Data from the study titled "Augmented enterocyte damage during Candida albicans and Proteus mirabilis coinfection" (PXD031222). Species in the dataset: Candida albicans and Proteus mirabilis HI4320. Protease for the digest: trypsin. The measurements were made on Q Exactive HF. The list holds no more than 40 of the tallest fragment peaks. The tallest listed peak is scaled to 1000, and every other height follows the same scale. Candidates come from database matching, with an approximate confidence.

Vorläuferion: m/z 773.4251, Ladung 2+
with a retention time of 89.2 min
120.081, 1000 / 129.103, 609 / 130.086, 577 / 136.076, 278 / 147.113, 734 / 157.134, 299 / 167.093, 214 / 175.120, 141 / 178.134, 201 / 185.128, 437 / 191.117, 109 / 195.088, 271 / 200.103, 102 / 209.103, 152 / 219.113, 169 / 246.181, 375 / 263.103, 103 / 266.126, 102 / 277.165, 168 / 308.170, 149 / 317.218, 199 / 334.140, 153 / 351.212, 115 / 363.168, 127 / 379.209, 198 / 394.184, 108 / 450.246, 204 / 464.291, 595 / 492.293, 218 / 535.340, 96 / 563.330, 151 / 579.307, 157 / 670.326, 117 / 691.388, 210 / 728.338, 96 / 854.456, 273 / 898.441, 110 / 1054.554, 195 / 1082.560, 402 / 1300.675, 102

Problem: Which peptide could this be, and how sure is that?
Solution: IALGHAQYIDFAVK
Confidence: 99%

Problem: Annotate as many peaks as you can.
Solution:
mz,ion
120.081,immonium F
129.103,y1-18
130.086,y1-17
136.076,immonium Y
147.113,y1
157.134,a2
167.093,internal-GH-28
185.128,b2
191.117,internal-FA-28
195.088,internal-GH
200.103,internal-AQ
209.103,internal-HA
219.113,internal-FA
246.181,y2
263.103,internal-DF
266.126,internal-GHA
308.170,internal-LGH
317.218,y3
334.140,internal-DFA
363.168,internal-AQY
379.209,internal-ALGH
394.184,internal-GHAQ
464.291,y4
492.293,b5
563.330,b6
579.307,y5
691.388,b7
854.456,b8
1054.554,y9
1082.560,b10
1300.675,b12